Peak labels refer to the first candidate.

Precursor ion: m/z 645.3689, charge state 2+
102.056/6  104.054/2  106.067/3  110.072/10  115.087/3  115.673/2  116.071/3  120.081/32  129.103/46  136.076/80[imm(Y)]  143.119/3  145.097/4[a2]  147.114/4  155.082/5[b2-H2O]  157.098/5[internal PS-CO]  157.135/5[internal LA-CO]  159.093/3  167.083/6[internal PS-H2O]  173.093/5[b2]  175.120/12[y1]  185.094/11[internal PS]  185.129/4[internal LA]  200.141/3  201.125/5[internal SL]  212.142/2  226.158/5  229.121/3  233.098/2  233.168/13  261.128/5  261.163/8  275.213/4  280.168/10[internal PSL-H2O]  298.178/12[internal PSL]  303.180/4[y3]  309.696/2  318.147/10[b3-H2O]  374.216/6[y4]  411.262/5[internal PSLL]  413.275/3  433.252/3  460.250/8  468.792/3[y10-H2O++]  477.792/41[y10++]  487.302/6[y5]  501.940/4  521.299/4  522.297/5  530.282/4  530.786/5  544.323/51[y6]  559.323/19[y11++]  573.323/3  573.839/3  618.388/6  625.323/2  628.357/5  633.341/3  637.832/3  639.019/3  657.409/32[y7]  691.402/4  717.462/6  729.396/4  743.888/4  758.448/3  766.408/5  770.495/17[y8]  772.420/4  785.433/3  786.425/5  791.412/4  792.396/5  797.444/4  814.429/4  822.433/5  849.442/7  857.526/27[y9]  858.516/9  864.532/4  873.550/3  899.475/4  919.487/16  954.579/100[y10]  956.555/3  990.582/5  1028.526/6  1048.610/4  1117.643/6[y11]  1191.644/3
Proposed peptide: ATYPSLLGLAGAR - near certain, 99%
Theoretical neutral mass: 1288.7139 Da | Bonds covered: 10 of 12 | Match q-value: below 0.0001 | Source protein: Farnesyl diphosphate synthase (DEACI_2516, A0A8S0XC72) | Protein positions: 244-256 | Organism: Acididesulfobacillus acetoxydans | Precursor neutral mass: 1288.723 Da

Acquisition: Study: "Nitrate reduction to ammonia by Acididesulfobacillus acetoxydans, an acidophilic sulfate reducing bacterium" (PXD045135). Sample: Acididesulfobacillus acetoxydans. Experimental condition: strain: DSM 29876; material: cells; medium: anoxic basal medium with glycerol and yeast extract; time: mid-exponential phase; treatment: sulfate as electron acceptor (20 mM sulfate). Proteolysis was carried out with trypsin. Spectra from Orbitrap Exploris 480, fragmentation method HCD.